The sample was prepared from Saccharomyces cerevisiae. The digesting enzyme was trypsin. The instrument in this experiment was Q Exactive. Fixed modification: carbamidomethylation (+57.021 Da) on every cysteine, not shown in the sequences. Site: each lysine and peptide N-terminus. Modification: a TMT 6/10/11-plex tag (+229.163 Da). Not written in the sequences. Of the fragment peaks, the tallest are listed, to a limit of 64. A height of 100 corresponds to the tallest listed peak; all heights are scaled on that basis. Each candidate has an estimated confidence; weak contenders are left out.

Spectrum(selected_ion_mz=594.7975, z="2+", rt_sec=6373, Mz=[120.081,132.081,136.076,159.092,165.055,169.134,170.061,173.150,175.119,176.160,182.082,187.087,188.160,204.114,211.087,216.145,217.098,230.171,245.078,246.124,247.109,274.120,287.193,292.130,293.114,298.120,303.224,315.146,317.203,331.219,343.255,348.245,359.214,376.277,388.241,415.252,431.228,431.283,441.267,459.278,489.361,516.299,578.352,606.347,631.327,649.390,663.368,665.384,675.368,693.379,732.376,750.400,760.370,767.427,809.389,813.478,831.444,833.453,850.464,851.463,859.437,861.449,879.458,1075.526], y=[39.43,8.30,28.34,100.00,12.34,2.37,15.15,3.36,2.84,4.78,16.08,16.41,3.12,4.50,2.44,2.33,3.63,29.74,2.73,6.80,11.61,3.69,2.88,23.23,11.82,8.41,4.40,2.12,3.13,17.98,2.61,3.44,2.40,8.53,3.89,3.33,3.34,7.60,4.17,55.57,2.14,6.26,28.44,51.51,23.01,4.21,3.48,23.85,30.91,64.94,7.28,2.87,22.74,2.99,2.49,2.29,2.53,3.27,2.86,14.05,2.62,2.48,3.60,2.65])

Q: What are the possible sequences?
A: TQFSWQY
Probability correct: 98%

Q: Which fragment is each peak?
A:
- 182.082: y1
- 331.219: b1
- 459.278: b2
- 606.347: b3
- 693.379: b4
- 879.458: b5
- 292.130: y2-H2O
- 293.114: y2-NH3
- 441.267: b2-H2O
- 675.368: b4-H2O
- 861.449: b5-H2O
- 303.224: a1
- 431.283: a2
- 578.352: a3
- 665.384: a4
- 851.463: a5
- 246.124: internal-SW-CO
- 274.120: internal-SW
- 315.146: internal-WQ
- 120.081: immonium F
- 136.076: immonium Y
- 159.092: immonium W
- 230.171: intact tag